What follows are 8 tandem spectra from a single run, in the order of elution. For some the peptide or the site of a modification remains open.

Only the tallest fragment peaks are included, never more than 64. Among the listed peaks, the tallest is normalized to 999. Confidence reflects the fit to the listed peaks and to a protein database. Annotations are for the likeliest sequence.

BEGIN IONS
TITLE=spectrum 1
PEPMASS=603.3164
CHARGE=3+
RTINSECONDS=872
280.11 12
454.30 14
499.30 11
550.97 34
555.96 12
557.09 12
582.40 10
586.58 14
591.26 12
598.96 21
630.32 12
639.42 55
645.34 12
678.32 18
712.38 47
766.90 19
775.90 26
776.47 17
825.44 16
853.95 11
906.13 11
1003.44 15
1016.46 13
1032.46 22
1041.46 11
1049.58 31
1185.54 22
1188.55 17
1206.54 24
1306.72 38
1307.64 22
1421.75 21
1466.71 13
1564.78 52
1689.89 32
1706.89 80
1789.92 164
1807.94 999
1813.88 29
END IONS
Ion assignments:
ion	m/z
y4	454.30
y5 +K	582.40
y6 +G	639.42
y7 +H	776.47
y9 +SW	1049.58
y11 +KE	1306.72
y12 +D	1421.75
y13(2+) +E	775.90
y14(2+) +V	825.44
y15 +G	1706.89
y15(2+)	853.95
b6	630.32
b9 +ESW	1032.46
b14	1564.78
y11-17(2+)	645.34
y13-18(2+)	766.90
y15-17	1689.89
parent	1807.94
Sequence: TGVEDKESWHGKPLPK
Confidence: firm, 99%
Mass error: +0.5 ppm | Protein: Transketolase (TKT, P29401)

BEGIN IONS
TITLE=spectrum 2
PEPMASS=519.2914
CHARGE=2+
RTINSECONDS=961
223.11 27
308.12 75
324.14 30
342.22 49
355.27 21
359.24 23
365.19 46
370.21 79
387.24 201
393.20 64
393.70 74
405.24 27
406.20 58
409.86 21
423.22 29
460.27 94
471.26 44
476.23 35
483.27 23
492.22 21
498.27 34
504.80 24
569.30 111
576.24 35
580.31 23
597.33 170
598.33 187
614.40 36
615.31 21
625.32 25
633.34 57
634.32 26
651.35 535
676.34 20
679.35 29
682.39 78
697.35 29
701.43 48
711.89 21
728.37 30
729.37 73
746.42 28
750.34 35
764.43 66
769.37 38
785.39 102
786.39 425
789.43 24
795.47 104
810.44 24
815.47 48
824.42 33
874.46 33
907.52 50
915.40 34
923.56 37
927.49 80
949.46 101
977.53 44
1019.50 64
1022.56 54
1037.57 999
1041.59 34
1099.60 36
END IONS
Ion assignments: no ion series assigned
Sequence: no reliable match

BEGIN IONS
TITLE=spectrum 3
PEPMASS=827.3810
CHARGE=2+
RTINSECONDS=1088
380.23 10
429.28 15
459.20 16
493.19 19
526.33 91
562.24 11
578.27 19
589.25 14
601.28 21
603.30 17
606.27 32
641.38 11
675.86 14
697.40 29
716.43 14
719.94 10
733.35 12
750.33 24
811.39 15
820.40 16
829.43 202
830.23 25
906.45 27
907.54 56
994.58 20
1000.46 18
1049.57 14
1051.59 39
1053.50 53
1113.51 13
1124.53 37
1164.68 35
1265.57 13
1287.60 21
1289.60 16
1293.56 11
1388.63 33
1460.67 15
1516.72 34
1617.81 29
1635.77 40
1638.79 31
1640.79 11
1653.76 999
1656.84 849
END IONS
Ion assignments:
ion	m/z
y8	1053.50
y9 +A	1124.53
y10 +Y	1287.60
y11 +T	1388.63
y13 +GA	1516.72
b6	601.28
b12	1293.56
y13-17(2+)	750.33
a12	1265.57
parent	1653.76
Sequence: HGATYAFSGTHYWR
Confidence: good, 85%
Not ruled out: none of these [speculative, 15%]
Mass error: -0.6 ppm | Protein: Hemopexin (HPX, P02790)

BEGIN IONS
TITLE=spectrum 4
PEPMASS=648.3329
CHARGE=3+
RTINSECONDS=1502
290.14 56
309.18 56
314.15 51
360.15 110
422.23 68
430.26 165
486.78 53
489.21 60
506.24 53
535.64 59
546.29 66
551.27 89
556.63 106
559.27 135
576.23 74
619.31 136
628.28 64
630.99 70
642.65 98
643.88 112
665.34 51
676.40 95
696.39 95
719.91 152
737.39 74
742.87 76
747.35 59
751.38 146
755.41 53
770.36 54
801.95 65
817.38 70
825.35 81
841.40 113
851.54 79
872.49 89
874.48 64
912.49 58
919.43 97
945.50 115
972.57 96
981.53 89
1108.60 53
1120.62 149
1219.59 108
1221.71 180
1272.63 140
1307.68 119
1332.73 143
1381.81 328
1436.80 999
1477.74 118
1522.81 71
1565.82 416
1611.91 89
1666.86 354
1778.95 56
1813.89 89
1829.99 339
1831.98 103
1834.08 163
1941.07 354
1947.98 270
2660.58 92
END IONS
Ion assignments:
ion	m/z
y4	430.26
y10	1108.60
y11 +L	1221.71
y13 +SQ	1436.80
y14 +E	1565.82
y15 +T	1666.86
y10-17(2+)	546.29
y12-17	1332.73
b3-18	360.15
b5-18	576.23
b7-18	817.38
parent-17(3+)	642.65
Sequence: EFTESQLQEGKHVIGLQ
Confidence: tentative, 50%
Not ruled out: none of these [tentative, 50%]

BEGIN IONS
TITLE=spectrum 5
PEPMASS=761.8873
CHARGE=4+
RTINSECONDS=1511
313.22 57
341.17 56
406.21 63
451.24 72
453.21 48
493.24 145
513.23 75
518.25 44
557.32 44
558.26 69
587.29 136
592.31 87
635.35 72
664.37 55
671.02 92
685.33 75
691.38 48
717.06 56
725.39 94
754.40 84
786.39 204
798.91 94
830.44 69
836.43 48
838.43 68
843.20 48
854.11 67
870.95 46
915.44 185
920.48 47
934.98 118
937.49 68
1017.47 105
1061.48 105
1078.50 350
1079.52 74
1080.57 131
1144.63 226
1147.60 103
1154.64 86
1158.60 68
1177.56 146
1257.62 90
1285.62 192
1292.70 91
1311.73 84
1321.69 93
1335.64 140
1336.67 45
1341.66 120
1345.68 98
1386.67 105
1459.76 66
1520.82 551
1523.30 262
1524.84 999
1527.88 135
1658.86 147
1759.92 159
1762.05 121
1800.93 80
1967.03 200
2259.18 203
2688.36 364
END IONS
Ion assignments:
ion	m/z
y3 +C(cam)VK	406.21
y4 +S	493.24
y5 +V	592.31
y7 +GH	786.39
y8 +E	915.44
y9 +Y	1078.50
y10 +V	1177.56
y12 +SA	1335.64
y15 +PLL	1658.86
y16 +T	1759.92
y24	2688.36
b10(2+)	518.25
b12 +HI	1285.62
b13 +T	1386.67
b15(2+) +PL	798.91
b19	1967.03
b22(2+) +YEG	1158.60
y9-17	1061.48
b5-18	453.21
b10-18	1017.47
b13-17(2+)	685.33
Sequence: GADINAP(ox)DKHHITPLLSAVYEGHVSC(cam)VK
Confidence: speculative, 35%
Not ruled out: none of these [fair, 65%]

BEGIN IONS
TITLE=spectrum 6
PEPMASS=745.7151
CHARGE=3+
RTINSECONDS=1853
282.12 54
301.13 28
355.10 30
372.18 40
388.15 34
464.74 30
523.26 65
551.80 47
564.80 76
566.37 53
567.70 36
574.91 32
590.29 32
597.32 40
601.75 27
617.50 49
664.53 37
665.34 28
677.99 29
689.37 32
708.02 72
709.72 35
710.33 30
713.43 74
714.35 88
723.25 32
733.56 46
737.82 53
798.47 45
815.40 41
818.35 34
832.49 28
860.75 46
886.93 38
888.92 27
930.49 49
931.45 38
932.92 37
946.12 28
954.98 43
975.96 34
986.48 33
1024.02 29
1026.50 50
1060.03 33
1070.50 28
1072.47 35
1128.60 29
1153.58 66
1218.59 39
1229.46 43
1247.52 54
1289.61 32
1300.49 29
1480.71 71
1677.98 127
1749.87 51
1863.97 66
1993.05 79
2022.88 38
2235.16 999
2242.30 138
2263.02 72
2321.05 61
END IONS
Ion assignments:
ion	m/z
y6	714.35
y7 +T	815.40
y8(2+) +L	464.74
y10 +SI	1128.60
y10(2+)	564.80
y16	1863.97
b3 +LEE	372.18
Sequence: LEEIMKYEASILTHDSSIR
Confidence: fair, 75%
Not ruled out: none of these [speculative, 25%]

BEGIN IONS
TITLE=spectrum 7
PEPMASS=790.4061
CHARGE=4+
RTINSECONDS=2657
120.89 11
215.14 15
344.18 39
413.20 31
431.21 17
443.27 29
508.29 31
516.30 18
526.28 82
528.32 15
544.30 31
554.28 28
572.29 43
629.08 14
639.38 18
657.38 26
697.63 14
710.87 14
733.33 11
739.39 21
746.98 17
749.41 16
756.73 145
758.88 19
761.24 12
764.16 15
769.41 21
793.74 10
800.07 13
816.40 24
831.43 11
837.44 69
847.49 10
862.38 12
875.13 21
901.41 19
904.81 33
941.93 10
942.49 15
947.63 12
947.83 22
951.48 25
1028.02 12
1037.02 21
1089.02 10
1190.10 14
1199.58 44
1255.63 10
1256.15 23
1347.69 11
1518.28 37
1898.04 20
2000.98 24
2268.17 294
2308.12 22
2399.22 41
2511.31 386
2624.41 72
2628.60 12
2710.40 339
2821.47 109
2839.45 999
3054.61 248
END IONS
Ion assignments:
ion	m/z
y7	733.33
y8 +E	862.38
y19(2+)	1089.02
b2 +TI	215.14
b3 +E	344.18
b4 +S	431.21
b5 +I	544.30
b6 +L	657.38
y14-18(2+)	816.40
y24-18	2710.40
b4-18	413.20
b5-18	526.28
b17-18	1898.04
a5	516.30
Sequence: TIESILEPVAQQISH(cam)LVIMHEEGEVDGK
Confidence: speculative, 15%
Not ruled out: TIESILEPVAQQISHLVIMH(cam)EEGEVDGK [speculative, 10%]; TIESILEPVAQQISHLVIM(cam)HEEGEVDGK [speculative, 5%]; none of these [fair, 70%]

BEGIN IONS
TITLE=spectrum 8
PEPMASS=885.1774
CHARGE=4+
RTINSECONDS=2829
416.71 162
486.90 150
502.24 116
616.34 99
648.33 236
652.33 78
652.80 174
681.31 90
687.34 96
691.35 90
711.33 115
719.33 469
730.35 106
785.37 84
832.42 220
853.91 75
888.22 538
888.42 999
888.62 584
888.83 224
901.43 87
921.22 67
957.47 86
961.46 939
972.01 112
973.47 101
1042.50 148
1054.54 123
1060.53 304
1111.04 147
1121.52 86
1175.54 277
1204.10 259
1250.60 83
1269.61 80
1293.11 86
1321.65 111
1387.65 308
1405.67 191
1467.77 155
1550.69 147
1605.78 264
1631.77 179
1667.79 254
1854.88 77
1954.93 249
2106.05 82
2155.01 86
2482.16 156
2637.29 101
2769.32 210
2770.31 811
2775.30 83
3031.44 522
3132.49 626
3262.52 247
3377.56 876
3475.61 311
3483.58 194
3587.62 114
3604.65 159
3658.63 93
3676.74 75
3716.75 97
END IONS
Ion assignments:
ion	m/z
y13	1467.77
y17(2+)	972.01
y17(3+)	648.33
y18 +Y	2106.05
y19(2+) +D	1111.04
y20(2+) +W	1204.10
y21(2+) +M	1269.61
y22 +V	2637.29
b9	901.43
b23(2+)	1293.11
b7-18	711.33
b28-18	3132.49
Sequence: EVSADQVATVMWDYFSQLSNNAKEAVEHLQK
Confidence: good, 90%
Mass error: -2.2 ppm | Protein: Apolipoprotein A-IV (APOA4, P06727)

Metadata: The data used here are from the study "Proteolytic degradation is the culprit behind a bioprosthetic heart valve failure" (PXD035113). The sample is from Homo sapiens. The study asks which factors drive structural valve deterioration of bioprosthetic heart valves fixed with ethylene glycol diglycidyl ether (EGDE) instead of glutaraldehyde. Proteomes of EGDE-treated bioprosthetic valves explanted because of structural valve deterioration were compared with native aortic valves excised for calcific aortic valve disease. Proteins were proteolysed with trypsin. Acquired on maXis.